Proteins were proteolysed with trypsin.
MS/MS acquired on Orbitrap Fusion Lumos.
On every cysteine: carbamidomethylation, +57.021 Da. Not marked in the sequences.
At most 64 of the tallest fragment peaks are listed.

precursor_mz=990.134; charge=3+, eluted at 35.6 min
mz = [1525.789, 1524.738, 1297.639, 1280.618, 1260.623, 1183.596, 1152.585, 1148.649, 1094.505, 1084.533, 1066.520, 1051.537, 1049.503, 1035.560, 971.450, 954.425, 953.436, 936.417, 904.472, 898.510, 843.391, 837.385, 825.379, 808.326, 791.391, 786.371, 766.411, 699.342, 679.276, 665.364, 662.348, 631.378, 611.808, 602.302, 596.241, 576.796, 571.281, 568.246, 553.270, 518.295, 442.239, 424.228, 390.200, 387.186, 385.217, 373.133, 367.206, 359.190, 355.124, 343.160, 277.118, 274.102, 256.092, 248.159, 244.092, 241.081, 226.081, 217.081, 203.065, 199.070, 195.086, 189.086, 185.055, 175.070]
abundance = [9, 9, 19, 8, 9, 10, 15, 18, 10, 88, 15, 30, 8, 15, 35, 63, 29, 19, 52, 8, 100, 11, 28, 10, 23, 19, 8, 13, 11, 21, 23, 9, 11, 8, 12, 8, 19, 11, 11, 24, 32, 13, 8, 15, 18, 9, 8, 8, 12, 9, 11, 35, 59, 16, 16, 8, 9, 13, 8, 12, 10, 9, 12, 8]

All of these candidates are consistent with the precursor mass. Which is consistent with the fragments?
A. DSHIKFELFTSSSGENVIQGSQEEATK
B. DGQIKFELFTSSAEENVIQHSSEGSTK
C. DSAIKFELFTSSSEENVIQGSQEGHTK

Best fit: C

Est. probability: 99%
Assignments: y8+ at 843.391; y10+ at 1084.533; y9-NH3+ at 954.425; b3-H2O+ at 256.092; b8+ at 904.472; y9+ at 971.450; b3+ at 274.102; y4+ at 442.239; b9+ at 1051.537; y9-H2O+ at 953.436; y8-H2O+ at 825.379; int. IKFE at 518.295; b7+ at 791.391; b6+ at 662.348; y5+ at 571.281; y12+ at 1297.639; y7+ at 786.371; y3+ at 385.217; y2+ at 248.159; int. EN at 244.092; b4+ at 387.186; b10+ at 1152.585; y10-H2O+ at 1066.520; y4-H2O+ at 424.228; int. SE at 217.081; y6+ at 699.342; int. SE-H2O at 199.070; int. EEN-H2O at 355.124; b2-H2O+ at 185.055; y5-H2O+ at 553.270; int. FE at 277.118; y11+ at 1183.596; int. GH at 195.086; int. EN-H2O at 226.081; int. ENV at 343.160; int. TS at 189.086; int. EEN at 373.133; y3-H2O+ at 367.206; b10++ at 576.796; b2+ at 203.065; a2+ at 175.070; y12-NH3+ at 1280.618; a4+ at 359.190; int. FEL at 390.200